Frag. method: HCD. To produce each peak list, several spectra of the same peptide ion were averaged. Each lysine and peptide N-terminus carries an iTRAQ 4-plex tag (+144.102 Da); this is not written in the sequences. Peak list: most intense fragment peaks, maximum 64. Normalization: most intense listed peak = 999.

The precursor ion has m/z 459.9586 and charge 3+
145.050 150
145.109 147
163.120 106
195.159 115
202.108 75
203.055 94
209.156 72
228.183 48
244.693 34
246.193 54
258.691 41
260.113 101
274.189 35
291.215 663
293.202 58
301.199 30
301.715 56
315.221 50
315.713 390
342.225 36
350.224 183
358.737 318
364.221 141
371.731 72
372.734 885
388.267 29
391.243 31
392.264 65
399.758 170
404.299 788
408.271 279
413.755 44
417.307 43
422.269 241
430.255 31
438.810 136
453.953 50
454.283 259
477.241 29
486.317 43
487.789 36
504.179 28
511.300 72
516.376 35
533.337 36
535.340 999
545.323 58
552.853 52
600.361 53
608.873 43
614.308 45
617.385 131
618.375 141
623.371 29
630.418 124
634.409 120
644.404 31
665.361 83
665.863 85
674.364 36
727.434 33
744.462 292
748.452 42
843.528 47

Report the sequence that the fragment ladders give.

For precursor m/z 459.9586 and charge 3+: neutral mass 1376.854 Da.

The y-ion series, read from the C-terminus, with a start of 19.018 (water plus a proton):
y1 291.215: +272.197 = K(+144.10)
y2 404.299: +113.084 = L/I
y3 535.340: +131.041 = M
y4 634.409: +99.069 = V
y5 748.452: +114.043 = N
Difference between MH+ and the last y ion: 629.41 = a gap (residues unknown)

The b series goes from the N-terminus, and its starting value is a proton (1.007):
b1 417.307: +416.300 = K(+144.10) with the terminal +144.10
b2 516.376: +99.069 = V
b3 630.418: +114.042 = N
b4 744.462: +114.044 = N
b5 843.528: +99.066 = V
Going from the last b ion to the whole peptide (MH+ minus water): 516.32 = a gap (residues unknown)

The spectrum matches KVNNVMLK, whose calculated mass is 1376.854 Da. The mass differences alone cannot distinguish L from I.

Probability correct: 99%
Assigned peaks: y3 535.340 | b4++ 372.734 | y2 404.299 | y1 291.215 | b3++ 315.713 | b4 744.462 | prec-NH3+++ 454.283 | b5++ 422.269 | whole tag 145.109 | b4-NH3++ 364.221 | y4-NH3 617.385 | b3 630.418 | y4 634.409 | b1++ 209.156 | prec-H2O+++ 453.953 | b5 843.528 | b5-NH3++ 413.755 | b1 417.307 | y5 748.452 | b2++ 258.691 | b6++ 487.789 | y1-NH3 274.189 | b2 516.376 | b4-NH3 727.434